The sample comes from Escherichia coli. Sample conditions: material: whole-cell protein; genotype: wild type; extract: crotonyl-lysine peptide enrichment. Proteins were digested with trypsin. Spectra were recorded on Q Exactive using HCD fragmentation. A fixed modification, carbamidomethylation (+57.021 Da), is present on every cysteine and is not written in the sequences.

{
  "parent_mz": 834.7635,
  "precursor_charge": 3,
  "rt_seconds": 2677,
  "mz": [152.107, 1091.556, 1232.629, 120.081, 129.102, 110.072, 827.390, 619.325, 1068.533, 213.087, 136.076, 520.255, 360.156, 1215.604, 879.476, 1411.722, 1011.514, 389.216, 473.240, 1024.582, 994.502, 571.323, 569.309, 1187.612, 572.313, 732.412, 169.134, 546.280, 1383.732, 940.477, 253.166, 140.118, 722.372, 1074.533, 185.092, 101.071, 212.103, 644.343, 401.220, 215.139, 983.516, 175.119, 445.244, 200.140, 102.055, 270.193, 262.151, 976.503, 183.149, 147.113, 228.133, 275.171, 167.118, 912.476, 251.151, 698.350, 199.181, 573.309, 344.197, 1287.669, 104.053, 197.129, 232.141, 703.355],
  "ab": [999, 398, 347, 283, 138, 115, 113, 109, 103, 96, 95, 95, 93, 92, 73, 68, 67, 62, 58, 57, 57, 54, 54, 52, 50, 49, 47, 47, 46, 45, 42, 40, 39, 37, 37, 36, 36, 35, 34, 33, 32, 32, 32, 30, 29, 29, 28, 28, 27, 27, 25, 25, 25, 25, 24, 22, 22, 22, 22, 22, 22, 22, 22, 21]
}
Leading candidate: IRPSDEELAGFK[Crotonyl]PDFIVMNGAK [0.90]
Modifications: crotonylation on K12 | Formula: C113H176N28O34S | Backbone bonds with an ion: 17 of 21 | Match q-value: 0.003 | From protein: Phosphoenolpyruvate carboxykinase (ATP) (pckA, Q8X733) | Location: 153-174 | Specificity: one end was not made by the enzyme | Residues the ladder does not order: I1-R2, P3-D5, G20-A21
Assignments: {"102.055": "imm. E", "104.053": "imm. M", "120.081": "imm. F", "129.102": "y1-H2O", "147.113": "y1", "175.119": "b3-H2O++", "185.092": "int(PS)", "200.140": "y2-H2O", "213.087": "int(PD)", "253.166": "b2-NH3", "270.193": "b2", "275.171": "y3", "344.197": "int(FK[Crotonyl])", "360.156": "int(PDF)", "389.216": "y4", "401.220": "int(GFK[Crotonyl])", "473.240": "int(PDFI)", "520.255": "y5", "546.280": "y10++", "569.309": "b5", "572.313": "int(PDFIV)", "619.325": "y6", "644.343": "y11++", "698.350": "b6", "732.412": "y7", "827.390": "b7", "879.476": "y8", "912.476": "a8", "940.477": "b8", "976.503": "y9-H2O", "983.516": "a9", "994.502": "y9", "1011.514": "b9", "1068.533": "b10", "1074.533": "y10-NH3", "1091.556": "y10", "1187.612": "a11", "1215.604": "b11", "1287.669": "y11", "1383.732": "a12", "1411.722": "b12"}